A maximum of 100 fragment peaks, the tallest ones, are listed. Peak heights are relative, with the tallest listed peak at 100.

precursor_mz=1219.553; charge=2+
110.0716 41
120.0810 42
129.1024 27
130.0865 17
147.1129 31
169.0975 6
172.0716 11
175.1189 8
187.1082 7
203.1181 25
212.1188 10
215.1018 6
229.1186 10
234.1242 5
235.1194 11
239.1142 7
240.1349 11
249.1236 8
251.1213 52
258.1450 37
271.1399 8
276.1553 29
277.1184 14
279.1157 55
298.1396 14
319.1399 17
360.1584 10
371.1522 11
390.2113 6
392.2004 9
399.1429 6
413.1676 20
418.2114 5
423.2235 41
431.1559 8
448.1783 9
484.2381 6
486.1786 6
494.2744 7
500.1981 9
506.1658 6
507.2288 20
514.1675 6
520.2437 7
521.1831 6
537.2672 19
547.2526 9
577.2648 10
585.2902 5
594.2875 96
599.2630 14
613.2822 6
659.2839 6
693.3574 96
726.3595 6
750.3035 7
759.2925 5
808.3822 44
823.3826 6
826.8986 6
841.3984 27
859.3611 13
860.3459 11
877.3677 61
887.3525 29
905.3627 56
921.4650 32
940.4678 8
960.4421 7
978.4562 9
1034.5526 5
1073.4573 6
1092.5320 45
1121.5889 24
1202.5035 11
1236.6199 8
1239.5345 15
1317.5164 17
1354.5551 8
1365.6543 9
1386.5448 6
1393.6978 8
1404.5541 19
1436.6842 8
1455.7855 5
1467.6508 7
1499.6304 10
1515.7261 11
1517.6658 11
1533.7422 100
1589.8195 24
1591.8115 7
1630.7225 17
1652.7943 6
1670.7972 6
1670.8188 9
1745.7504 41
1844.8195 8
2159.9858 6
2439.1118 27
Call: FMIDC[+57.0215]THPAEDSILDVGNFEK
Estimated confidence: high
Modifications: carbamidomethylation on C5; Chemical formula: C106H160N26O36S2; Bond coverage: 18 of 20; Protein match: Large ribosomal subunit protein eL22 (LOC118264645, Q962T6); Residues: 41-61; Species: Spodoptera frugiperda
Explained peaks: 147.1129 is y1 +K | 276.1553 is y2 +E | 423.2235 is y3 +F | 537.2672 is y4 +N | 594.2875 is y5 +G | 693.3574 is y6 +V | 808.3822 is y7 +D | 921.4650 is y8 +L | 1034.5526 is y9 +I | 1121.5889 is y10 +S | 1236.6199 is y11 +D | 1365.6543 is y12 +E | 1436.6842 is y13 +A | 1533.7422 is y14 +P | 1670.7972 is y15 +H | 2159.9858 is y19 | 279.1157 is b2 +FM | 392.2004 is b3 +I | 507.2288 is b4 +D | 905.3627 is b7 +C[+57.0215]TH | 1073.4573 is b9 +PA | 1202.5035 is b10 +E | 1317.5164 is b11 +D | 1404.5541 is b12 +S | 1630.7225 is b14 +IL | 1745.7504 is b15 +D | 1844.8195 is b16 +V | 129.1024 is y1-H2O | 130.0865 is y1-NH3 | 258.1450 is y2-H2O | 520.2437 is y4-NH3 | 577.2648 is y5-NH3 | 1515.7261 is y14-H2O | 1652.7943 is y15-H2O | 826.8986 is y15-H2O++ | 887.3525 is b7-H2O | 1386.5448 is b12-H2O | 1499.6304 is b13-H2O | 251.1213 is a2 | 877.3677 is a7 | 169.0975 is internal-PA | 172.0716 is internal-GN | 187.1082 is internal-DV-CO | 215.1018 is internal-DV | 229.1186 is internal-ID | 235.1194 is internal-HP | 239.1142 is internal-TH | 249.1236 is internal-FE-CO | 271.1399 is internal-VGN | 277.1184 is internal-FE | 298.1396 is internal-PAE | 319.1399 is internal-GNF | 360.1584 is internal-MID | 399.1429 is internal-C[+57.0215]TH | 413.1676 is internal-PAED | 418.2114 is internal-VGNF | 500.1981 is internal-PAEDS | 514.1675 is internal-DC[+57.0215]TH | 613.2822 is internal-PAEDSI | 110.0716 is H immonium | 120.0810 is F immonium

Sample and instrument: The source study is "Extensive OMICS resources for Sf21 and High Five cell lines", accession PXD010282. Species in the dataset: Spodoptera frugiperda and Trichoplusia ni. Recorded for this sample: strain: Sf21; material: cells; extract: tryptic peptides, high pH reversed-phase prefractionated; method: MaxQuant Andromeda peak list, HCD FTMS. For digestion, trypsin was used. Processing: isotope clusters collapsed and converted to charge 1; other peaks left as measured.